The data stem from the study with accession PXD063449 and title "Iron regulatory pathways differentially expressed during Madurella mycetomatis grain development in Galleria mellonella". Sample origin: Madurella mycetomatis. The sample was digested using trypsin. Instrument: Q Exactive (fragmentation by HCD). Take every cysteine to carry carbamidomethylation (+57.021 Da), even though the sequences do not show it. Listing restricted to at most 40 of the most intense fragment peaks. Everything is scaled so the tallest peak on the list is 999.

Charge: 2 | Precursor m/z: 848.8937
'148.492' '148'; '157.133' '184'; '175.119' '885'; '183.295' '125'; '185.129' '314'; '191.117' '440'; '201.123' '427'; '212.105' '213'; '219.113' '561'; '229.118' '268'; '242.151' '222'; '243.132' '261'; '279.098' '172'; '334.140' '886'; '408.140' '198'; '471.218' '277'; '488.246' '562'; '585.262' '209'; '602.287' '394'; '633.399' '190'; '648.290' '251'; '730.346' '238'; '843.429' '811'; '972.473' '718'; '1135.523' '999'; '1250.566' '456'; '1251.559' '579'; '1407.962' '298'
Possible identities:
* FADLDYELQNPTDR	99%
Elemental formula: C74H109N19O27
Error: -0.7 ppm
Explained intensity: 85%
Bonds covered: 10 of 13
Protein's organism: Madurella mycetomatis
Neutral mass: 1695.773 Da
Identified fragments:
'148.492' '148' ?; '157.133' '184' ?; '175.119' '885' y1; '183.295' '125' ?; '185.129' '314' ?; '191.117' '440' a2; '201.123' '427' internal DL-CO; '212.105' '213' ?; '219.113' '561' b2; '229.118' '268' internal DL; '242.151' '222' internal LQ; '243.132' '261' internal EL; '279.098' '172' internal DY; '334.140' '886' b3; '408.140' '198' internal DYE; '471.218' '277' y4-NH3; '488.246' '562' y4; '585.262' '209' y5-NH3; '602.287' '394' y5; '633.399' '190' ?; '648.290' '251' ?; '730.346' '238' y6; '843.429' '811' y7; '972.473' '718' y8; '1135.523' '999' y9; '1250.566' '456' y10; '1251.559' '579' y10 isotope; '1407.962' '298' ?